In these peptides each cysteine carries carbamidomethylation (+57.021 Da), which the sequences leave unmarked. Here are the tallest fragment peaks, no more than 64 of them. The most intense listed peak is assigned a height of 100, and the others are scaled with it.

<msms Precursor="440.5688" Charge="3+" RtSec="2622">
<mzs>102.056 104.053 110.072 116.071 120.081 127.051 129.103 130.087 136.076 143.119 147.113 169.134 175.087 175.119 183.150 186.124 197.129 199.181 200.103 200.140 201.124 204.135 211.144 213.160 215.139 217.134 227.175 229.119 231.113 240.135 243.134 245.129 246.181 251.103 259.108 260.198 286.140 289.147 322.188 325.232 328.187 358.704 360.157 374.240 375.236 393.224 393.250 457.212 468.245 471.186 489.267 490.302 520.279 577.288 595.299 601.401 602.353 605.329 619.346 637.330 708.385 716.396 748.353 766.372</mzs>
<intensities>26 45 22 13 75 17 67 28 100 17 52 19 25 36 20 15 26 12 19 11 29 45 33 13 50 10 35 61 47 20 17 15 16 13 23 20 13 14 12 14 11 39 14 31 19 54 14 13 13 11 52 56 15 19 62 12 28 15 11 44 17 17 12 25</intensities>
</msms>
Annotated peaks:
102.06: a1
104.05: imm(M)
129.10: y1-H2O
130.09: y1-NH3
147.11: y1
186.12: y2-H2O
204.14: y2
240.14: b2-H2O
374.24: y4
468.25: b4-H2O
489.27: y5
602.35: y6
Proposed sequence: EKLDTMLDGLGK
Match confidence: 90%
Next best: none in contention
Formula: C56H98N14O20S
Theoretical neutral mass: 1318.6803 Da
Error: +3.3 ppm
Intensity explained: 24%
Backbone bonds with an ion: 5 of 11
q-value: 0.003
Precursor neutral mass: 1318.685 Da
Order not shown by the fragments: E1-M6, G9-L10

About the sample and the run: This one is from Actinia fragacea. The sample: extract: SDT buffer protein extract, trypsin digest. The proteins underwent trypsin digestion. The instrument in this experiment was Q Exactive HF; ions were fragmented by HCD.